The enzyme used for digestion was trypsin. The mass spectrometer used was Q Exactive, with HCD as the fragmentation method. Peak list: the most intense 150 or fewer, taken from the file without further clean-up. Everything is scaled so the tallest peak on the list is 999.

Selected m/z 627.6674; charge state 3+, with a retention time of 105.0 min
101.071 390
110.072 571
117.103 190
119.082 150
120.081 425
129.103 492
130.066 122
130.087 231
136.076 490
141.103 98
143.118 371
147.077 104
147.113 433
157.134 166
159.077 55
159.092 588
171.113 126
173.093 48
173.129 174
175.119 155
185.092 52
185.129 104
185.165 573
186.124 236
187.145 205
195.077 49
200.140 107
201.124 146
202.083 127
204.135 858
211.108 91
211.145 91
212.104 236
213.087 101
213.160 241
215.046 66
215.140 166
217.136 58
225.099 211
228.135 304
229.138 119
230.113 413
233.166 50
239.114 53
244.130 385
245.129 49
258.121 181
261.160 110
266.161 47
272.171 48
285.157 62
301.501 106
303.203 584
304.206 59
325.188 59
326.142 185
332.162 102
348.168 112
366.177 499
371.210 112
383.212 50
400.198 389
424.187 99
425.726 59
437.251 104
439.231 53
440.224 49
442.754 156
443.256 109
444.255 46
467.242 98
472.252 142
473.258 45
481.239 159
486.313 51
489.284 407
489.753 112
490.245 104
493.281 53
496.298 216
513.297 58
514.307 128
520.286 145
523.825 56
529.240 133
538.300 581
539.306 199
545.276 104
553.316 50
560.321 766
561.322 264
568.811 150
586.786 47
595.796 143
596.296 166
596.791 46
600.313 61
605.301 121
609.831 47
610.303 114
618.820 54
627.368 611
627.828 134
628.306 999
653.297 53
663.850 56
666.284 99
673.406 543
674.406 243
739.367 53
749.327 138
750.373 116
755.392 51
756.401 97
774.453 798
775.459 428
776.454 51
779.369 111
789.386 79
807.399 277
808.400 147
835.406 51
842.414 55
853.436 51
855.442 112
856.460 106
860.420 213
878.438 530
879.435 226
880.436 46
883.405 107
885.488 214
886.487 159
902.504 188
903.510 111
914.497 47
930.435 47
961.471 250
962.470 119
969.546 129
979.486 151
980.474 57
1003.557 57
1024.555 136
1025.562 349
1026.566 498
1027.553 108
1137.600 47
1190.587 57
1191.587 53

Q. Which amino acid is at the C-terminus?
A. Lysine [K].

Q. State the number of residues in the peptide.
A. Residue count: 18.

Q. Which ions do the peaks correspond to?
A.
- 147.113: y1+
- 204.135: y2+
- 303.203: y3+
- 489.284: y4+
- 560.321: y5+
- 673.406: y6+
- 774.453: y7+
- 902.504: y8+
- 1003.557: y9+
- 213.160: b2+
- 437.251: b4+
- 538.300: b5+
- 750.373: b7+
- 807.399: b8+
- 878.438: b9+
- 979.486: b10+
- 490.245: b10++
- 129.103: y1-H2O+
- 130.087: y1-NH3+
- 186.124: y2-H2O+
- 472.252: y4-NH3+
- 885.488: y8-NH3+
- 442.754: y8-H2O++
- 493.281: y9-H2O++
- 520.286: b5-H2O+
- 789.386: b8-H2O+
- 860.420: b9-H2O+
- 961.471: b10-H2O+
- 481.239: b10-H2O++
- 545.276: b11-H2O++
- 1190.587: b12-H2O+
- 595.796: b12-H2O++
- 185.165: a2+
- 157.134: internal IA-CO
- 173.093: internal AT
- 173.129: internal LS-CO
- 185.092: internal PD-CO
- 185.129: internal IA
- 187.145: internal TI-CO
- 201.124: internal LS
- 212.104: internal TQ-H2O
- 213.087: internal PD
- 215.140: internal TI
- 225.099: internal SH
- 230.113: internal TQ
- 239.114: internal HT
- 371.210: internal IAW
- 439.231: internal LSHT
- 101.071: imm. Q
- 110.072: imm. H
- 159.092: imm. W
- 304.206: y3+ M+1
- 443.256: y8-H2O++ M+1
- 473.258: y4-NH3+ M+1
- 539.306: b5+ M+1
- 561.322: y5+ M+1
- 596.296: b12-H2O++ M+1
- 674.406: y6+ M+1
- 775.459: y7+ M+1
- 808.400: b8+ M+1
- 879.435: b9+ M+1
- 880.436: b9+ M+2
- 886.487: y8-NH3+ M+1
- 903.510: y8+ M+1
- 962.470: b10-H2O+ M+1
- 1191.587: b12-H2O+ M+1

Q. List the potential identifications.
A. VLSHTPDGATQTIAWVGK, probability 99%